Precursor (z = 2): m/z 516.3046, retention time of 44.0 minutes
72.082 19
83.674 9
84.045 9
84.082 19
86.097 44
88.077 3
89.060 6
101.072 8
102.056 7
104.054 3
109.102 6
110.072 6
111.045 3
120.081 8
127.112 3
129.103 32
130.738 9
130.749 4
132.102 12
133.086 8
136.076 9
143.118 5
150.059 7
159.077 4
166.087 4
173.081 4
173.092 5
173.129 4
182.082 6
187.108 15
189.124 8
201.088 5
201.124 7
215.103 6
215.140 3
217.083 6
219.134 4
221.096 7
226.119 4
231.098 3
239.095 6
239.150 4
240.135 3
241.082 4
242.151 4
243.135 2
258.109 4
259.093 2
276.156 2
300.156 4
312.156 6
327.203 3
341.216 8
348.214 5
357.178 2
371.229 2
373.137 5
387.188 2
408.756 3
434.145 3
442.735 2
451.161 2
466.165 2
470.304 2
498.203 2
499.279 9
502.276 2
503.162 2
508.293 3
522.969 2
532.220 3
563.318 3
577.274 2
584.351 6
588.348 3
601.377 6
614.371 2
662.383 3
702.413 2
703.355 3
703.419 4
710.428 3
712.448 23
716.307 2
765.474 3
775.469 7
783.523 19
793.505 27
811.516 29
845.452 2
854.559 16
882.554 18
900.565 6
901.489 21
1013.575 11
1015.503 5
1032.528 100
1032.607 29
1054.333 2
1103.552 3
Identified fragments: {"V immonium": 72.082, "K-NH3 immonium": 84.082, "L/I immonium": 86.097, "M immonium": 104.054, "y1": 150.059, "y2": 221.096, "b2-NH3": 239.150, "b6-NH3²⁺": 348.214, "b5": 584.351, "b6": 712.448, "a7": 783.523, "b7-H2O": 793.505, "b7": 811.516, "a8": 854.559, "b8": 882.554}
Rank 1: VRTLNKVAM (98%)
PTMs: none; Elemental formula: C44H82N14O12S; Calculated mass: 1030.5957 Da; Precursor mass error: -1.1 ppm; Intensity explained: 31%; Bond coverage: 4 of 8; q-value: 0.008; Measured neutral mass: 1030.595 Da; Residues the ladder does not order: V1-N5

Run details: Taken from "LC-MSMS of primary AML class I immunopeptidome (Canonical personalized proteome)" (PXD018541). Sample: Homo sapiens. Conditions of this sample: material: xenograft tumor from NSG mouse; clinical group: acute myeloid leukemia; extract: MHC class I peptides. Prep note: protease digestion skipped. The data come from Q Exactive HF.